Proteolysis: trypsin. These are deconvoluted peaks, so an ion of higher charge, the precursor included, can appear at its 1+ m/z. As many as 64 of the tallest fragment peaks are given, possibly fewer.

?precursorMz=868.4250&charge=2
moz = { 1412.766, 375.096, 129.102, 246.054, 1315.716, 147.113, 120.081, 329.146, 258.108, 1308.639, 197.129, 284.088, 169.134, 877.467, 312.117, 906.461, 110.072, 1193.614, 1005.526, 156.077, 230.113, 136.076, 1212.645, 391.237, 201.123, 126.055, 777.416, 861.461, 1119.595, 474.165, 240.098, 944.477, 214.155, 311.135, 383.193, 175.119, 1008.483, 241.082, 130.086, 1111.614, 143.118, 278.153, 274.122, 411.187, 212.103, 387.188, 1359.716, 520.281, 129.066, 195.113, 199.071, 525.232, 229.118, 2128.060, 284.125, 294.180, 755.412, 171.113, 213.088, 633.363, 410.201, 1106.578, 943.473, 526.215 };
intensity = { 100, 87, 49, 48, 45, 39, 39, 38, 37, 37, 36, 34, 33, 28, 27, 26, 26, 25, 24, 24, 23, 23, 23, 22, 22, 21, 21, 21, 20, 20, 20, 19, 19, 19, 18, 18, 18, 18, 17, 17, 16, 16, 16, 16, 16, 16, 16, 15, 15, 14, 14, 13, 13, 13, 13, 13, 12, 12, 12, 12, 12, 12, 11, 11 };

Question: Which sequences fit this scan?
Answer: QEAVDSTVESGLELMK (0.99)

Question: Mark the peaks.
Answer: 129.102: y1-H2O | 147.113: y1 | 329.146: b3 | 258.108: b2 | 1308.639: y12 | 312.117: b3-NH3 | 906.461: y8 | 1193.614: y11 | 1005.526: y9 | 230.113: a2 | 391.237: y3 | 777.416: y7 | 240.098: b2-H2O | 311.135: b3-H2O | 241.082: b2-NH3 | 130.086: y1-NH3 | 278.153: y2 | 411.187: b4-NH3 | 387.188: internal-ESGL | 520.281: y4 | 525.232: b5-H2O | 633.363: y5 | 410.201: b4-H2O | 1106.578: y10 | 526.215: b5-NH3

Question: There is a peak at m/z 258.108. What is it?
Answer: Assignment for m/z 258.108: b2, i.e. the first 2 residues (QE), charge 1+.

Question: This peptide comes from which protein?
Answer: Uncharacterized protein LOC118277469 isoform X1 (LOC118277469, A0A9R0EX24, Spodoptera frugiperda), residues 7266 to 7281; number of other genes with the same peptide: 2.

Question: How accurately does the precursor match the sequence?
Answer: The calculated m/z comes out at 868.4246, for an error of +0.5 ppm.